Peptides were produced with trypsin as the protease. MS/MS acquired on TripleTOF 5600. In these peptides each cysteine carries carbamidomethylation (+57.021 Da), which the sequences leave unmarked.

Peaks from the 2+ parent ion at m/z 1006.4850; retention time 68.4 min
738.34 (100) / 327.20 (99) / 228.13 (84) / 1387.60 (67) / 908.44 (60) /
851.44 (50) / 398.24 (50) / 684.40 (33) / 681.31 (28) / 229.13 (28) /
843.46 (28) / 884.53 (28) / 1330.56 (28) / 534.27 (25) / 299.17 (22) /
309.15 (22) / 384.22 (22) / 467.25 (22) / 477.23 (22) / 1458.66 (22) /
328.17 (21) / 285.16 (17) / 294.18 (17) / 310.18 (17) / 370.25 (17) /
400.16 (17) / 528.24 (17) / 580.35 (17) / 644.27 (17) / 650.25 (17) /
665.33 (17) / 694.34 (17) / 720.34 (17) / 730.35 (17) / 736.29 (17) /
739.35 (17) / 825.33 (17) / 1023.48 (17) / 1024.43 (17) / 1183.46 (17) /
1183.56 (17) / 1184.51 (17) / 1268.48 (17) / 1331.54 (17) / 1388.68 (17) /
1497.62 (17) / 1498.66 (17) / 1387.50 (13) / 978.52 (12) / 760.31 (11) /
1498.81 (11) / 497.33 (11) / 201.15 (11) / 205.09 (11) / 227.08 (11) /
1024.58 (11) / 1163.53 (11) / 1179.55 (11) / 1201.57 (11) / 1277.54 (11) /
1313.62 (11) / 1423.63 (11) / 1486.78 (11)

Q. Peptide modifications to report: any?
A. Negative.

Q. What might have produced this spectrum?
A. NIVAVGAGFCDGLGFGDNTK
Confidence: 0.99

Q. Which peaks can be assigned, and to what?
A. 228.13: b(2), 299.17: int. AVGA, 327.20: b(3), 370.25: a(4), 398.24: b(4), 477.23: y(4), 681.31: y(6), 720.34: y(7)-H2O, 738.34: y(7), 851.44: y(8), 908.44: y(9), 1023.48: y(10), 1313.62: b(14)-H2O, 1330.56: y(12), 1387.60: y(13), 1458.66: y(14), 1497.62: y(15)-H2O